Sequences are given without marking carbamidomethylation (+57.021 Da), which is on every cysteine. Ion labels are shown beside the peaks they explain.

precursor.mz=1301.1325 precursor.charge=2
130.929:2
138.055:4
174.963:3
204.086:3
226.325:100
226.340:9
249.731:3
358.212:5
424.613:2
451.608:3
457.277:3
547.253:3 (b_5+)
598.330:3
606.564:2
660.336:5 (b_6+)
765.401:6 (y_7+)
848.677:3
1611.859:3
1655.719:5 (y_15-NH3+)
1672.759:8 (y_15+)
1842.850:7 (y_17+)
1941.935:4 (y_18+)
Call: TSNPFLVAVQDSEADYVTTDTLSK
Assignment confidence: tentative

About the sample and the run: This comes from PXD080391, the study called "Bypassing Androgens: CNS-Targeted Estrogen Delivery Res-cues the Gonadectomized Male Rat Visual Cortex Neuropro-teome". The sample under study is from Rattus norvegicus. The enzyme used for digestion was trypsin. The spectra were recorded on Orbitrap Exploris 480.